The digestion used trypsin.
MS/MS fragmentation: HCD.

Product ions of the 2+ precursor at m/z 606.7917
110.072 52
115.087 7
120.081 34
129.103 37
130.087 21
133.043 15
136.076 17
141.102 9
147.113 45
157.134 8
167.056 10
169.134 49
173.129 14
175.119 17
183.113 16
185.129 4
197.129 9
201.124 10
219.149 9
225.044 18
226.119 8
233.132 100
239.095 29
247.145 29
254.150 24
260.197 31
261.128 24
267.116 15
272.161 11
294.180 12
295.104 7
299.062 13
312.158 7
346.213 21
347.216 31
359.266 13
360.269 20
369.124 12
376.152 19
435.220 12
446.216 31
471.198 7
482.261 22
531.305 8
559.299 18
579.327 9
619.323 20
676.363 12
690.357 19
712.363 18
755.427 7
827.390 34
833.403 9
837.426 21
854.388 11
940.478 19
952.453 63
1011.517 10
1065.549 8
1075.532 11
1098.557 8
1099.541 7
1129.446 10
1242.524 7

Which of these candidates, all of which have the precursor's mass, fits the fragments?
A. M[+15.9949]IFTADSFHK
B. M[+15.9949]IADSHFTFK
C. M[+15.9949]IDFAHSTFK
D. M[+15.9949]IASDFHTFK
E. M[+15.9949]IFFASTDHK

C - M[+15.9949]IDFAHSTFK.

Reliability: near certain
Peak labels: 110.072 Imm-H | 120.081 Imm-F | 129.103 y1-H2O | 130.087 y1-NH3 | 147.113 y1 | 197.129 b2-CH4SO | 233.132 a2 | 261.128 b2 | 294.180 y2 | 312.158 b3-CH4SO | 376.152 b3 | 471.198 int. DFAH | 482.261 y4 | 619.323 y5 | 690.357 y6 | 837.426 y7 | 952.453 y8 | 1065.549 y9